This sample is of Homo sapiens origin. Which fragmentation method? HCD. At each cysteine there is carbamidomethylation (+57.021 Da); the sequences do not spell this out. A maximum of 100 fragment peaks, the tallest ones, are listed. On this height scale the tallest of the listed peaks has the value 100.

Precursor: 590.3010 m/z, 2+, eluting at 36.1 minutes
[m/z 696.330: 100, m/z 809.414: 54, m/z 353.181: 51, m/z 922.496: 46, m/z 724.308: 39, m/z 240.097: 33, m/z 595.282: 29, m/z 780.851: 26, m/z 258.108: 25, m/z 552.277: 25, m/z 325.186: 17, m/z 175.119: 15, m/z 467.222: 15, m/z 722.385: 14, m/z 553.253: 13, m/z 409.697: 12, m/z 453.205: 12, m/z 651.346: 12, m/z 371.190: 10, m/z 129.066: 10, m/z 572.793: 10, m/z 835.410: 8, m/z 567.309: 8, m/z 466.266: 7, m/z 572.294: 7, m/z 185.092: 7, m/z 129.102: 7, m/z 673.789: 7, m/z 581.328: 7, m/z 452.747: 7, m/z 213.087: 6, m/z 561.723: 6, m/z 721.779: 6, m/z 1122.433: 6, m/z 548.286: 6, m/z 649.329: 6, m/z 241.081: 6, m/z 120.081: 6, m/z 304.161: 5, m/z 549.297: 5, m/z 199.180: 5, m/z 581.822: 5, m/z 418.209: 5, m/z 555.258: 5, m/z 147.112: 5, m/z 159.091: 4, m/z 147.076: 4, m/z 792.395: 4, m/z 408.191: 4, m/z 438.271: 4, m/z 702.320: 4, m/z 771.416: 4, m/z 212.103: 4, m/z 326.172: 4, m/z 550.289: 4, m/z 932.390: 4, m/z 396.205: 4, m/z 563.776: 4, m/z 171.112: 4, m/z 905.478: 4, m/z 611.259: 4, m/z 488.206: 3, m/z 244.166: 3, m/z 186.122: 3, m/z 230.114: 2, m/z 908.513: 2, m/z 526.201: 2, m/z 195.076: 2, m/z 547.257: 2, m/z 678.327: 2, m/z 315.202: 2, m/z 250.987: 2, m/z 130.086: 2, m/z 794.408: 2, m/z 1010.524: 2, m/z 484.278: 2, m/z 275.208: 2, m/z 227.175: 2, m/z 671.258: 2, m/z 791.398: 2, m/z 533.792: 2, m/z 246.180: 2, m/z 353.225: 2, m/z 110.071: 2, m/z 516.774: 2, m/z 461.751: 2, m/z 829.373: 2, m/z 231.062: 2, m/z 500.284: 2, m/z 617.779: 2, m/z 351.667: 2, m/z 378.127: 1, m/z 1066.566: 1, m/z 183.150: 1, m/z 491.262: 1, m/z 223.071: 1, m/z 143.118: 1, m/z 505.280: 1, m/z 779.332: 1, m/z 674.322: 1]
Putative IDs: {"EQLLTQYER": 0.50, "EQLITQYER": 0.50}
The sequence fits with Ile and with Leu.
Identified fragments (best match):
m/z 175.119: y1
m/z 199.180: int. LL-CO
m/z 227.175: int. LL
m/z 230.114: a2
m/z 240.097: b2-H2O
m/z 241.081: b2-NH3
m/z 258.108: b2
m/z 304.161: y2
m/z 353.181: b3-H2O
m/z 371.190: b3
m/z 396.205: y6-H2O^2
m/z 452.747: y7-H2O^2
m/z 461.751: y7^2
m/z 466.266: b4-H2O
m/z 467.222: y3
m/z 484.278: b4
m/z 516.774: y8-H2O^2
m/z 567.309: b5-H2O
m/z 595.282: y4
m/z 696.330: y5
m/z 791.398: y6-H2O
m/z 809.414: y6
m/z 905.478: y7-NH3
m/z 922.496: y7